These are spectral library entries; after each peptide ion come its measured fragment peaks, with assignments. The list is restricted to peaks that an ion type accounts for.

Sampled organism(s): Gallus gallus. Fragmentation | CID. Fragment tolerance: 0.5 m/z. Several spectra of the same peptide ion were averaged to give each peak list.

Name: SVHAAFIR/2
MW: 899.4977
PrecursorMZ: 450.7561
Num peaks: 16
159.1 16 a(2)
288.2 16 y(2)
306.2 74 b(3)-H2O
324.2 79 b(3)
357.9 999 y(6)++
395.2 49 b(4)
435.3 38 y(3)
441.9 36 precursor-H2O++
466.3 15 b(5)
506.4 107 y(4)
507.4 22 y(4) M+1
577.4 214 y(5)
578.4 51 y(5) M+1
714.4 77 y(6)
715.5 22 y(6) M+1
726.4 13 b(7)
Confidence: 99%

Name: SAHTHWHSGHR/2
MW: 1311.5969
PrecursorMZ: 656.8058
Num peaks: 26
278.3 33 b(3)-H2O
296.1 26 b(3)
379.2 16 b(4)-H2O
397.3 35 b(4)
456.3 84 y(4)
457.3 20 y(4) M+1
506.3 21 a(5)
516.2 38 b(5)-H2O
569.0 240 y(9)-H2O++
578.0 233 y(9)++
593.4 146 y(5)
594.6 46 y(5) M+1
613.4 44 y(10)++
648.0 999 precursor-H2O++
702.4 25 b(6)-H2O
779.4 173 y(6)
780.4 81 y(6) M+1
857.4 54 b(7)
858.4 24 b(7) M+1
916.5 156 y(7)
917.4 71 y(7) M+1
944.5 23 b(8)
1017.5 92 y(8)
1018.5 47 y(8) M+1
1138.5 60 b(10)
1139.5 30 b(10) M+1
Confidence: 99%

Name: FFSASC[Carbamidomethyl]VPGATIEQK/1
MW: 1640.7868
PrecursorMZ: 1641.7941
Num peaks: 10
825.5 172 y(8)-H2O
826.5 87 y(8)-H2O M+1
843.5 999 y(8)
844.5 262 y(8) M+1
942.6 81 y(9)
943.6 33 y(9) M+1
1189.6 111 y(11)
1347.6 118 y(13)
1348.6 56 y(13) M+1
1623.7 314 precursor-H2O
Confidence: 99%

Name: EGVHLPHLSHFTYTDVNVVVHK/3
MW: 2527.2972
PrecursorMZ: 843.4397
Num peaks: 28
405.2 113 b(4)-H2O
518.3 176 b(5)-H2O
536.3 183 b(5)
628.1 99 b(11)++
751.1 142 b(13)-H2O++
760.2 73 b(13)++
779.9 69 y(13)++
800.7 272 y(21)+++
823.7 85 y(14)++
859.1 122 b(15)-H2O++
909.5 104 y(8)
988.2 141 y(17)-H2O++
997.3 999 y(17)++
1010.5 155 y(9)
1011.6 73 y(9) M+1
1015.2 192 b(18)-H2O++
1024.2 106 b(18)++
1053.8 167 y(18)++
1064.7 210 b(19)-H2O++
1073.8 141 b(19)++
1113.1 81 y(19)-H2O++
1114.3 238 b(20)-H2O++
1122.9 178 b(20)++
1173.5 127 y(10)
1174.5 76 y(10) M+1
1182.7 80 b(21)-H2O++
1274.6 145 y(11)
1275.6 96 y(11) M+1
Confidence: 99%